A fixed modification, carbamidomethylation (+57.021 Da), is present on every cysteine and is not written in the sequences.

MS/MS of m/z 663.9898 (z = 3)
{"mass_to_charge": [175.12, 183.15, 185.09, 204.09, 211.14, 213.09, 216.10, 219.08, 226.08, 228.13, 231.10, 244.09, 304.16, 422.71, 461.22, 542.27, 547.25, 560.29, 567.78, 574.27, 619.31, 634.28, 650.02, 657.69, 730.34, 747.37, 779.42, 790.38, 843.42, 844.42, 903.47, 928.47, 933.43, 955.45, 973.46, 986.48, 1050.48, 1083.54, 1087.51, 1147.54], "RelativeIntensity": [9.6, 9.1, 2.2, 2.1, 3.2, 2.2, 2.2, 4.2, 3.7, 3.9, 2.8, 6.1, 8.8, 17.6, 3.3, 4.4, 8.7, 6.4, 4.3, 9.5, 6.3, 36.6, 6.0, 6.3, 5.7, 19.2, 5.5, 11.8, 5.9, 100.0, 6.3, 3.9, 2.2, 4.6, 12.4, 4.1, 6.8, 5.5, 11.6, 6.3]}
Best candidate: AM[Oxidation]KNVTELNEPLSNEER, probability 99%
Mods: oxidation on M2 | Precursor mass error: +0.1 ppm | Source protein: 14-3-3 protein gamma (Ywhag, P61982) | Position in protein: 26-42 | Organism: Mus musculus | Observed mass: 1988.948 Da | Residues the ladder does not order: A1-M2, K3-N4, T6-E7, N14-E15
Labelled peaks: y1 at 175.12, int(PL-CO) at 183.15, int(PL) at 211.14, int(TE-H2O) at 213.09, int(NE-CO) at 216.10, b2 at 219.08, int(NE-H2O) at 226.08, int(LN) at 228.13, int(TE) at 231.10, int(NE) at 244.09, y2 at 304.16, y7 2+ at 422.71, b4 at 461.22, b5-H2O at 542.27, y4 at 547.25, b5 at 560.29, y5 at 634.28, y6-NH3 at 730.34, y6 at 747.37, b7 at 790.38, y7 at 844.42, b8 at 903.47, y8-H2O at 955.45, y8 at 973.46, y9 at 1087.51

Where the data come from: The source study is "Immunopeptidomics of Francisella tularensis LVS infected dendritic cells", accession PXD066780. Digestion: none; peptides measured without protease treatment. Spectra were acquired on Q Exactive.